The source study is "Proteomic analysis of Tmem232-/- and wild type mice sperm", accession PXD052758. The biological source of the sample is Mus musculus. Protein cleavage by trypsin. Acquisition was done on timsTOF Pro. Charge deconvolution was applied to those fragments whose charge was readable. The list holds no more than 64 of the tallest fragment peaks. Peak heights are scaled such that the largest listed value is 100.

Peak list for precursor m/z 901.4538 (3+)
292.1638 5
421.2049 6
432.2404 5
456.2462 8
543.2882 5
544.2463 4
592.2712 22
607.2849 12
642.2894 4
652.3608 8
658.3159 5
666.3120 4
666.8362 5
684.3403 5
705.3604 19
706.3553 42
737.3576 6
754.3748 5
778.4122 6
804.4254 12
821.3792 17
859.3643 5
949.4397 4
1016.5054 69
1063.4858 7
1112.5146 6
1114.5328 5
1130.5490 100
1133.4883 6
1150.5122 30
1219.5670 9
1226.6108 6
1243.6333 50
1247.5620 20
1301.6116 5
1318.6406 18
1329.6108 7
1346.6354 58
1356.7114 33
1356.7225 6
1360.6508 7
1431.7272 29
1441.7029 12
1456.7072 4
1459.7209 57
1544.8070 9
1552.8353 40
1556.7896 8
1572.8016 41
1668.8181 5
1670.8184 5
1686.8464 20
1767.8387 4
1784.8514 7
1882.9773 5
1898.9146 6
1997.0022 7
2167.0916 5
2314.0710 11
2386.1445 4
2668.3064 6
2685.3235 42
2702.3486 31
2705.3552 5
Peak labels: {"b2": 292.1638, "b3": 421.2049, "y4": 432.2404, "int LLND": 456.2462, "int KEWV": 543.2882, "y5": 592.2712, "b4": 607.2849, "int PVLLND": 652.3608, "int PVLC[Carbamidomethyl]DV": 684.3403, "y6": 705.3604, "b5": 706.3553, "y7": 804.4254, "b6": 821.3792, "b7": 949.4397, "y9": 1016.5054, "b8": 1063.4858, "y10": 1130.5490, "b9-17": 1133.4883, "b9": 1150.5122, "a10": 1219.5670, "y11-17": 1226.6108, "y11": 1243.6333, "b10": 1247.5620, "a11": 1318.6406, "b11-17": 1329.6108, "b11": 1346.6354, "y12": 1356.7225, "a12": 1431.7272, "b12-18": 1441.7029, "b12": 1459.7209, "a13": 1544.8070, "y14": 1552.8353, "b13": 1572.8016, "b14-18": 1668.8181, "b14": 1686.8464, "b15-17": 1784.8514, "b16": 1898.9146, "y18": 1997.0022, "b20": 2386.1445, "precursor": 2702.3486}
Best hit: YKEWVDQNSPVLLNDPVLC[Carbamidomethyl]DVAK (confident)
Mods: carbamidomethylation on C19; Theoretical neutral mass: 2701.3422 Da; Precursor error: -1.0 ppm; Intensity explained: 81%; Bond coverage: 18 of 22; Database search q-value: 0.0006; Residues the ladder does not order: Y1-K2, D15-P16, V21-K23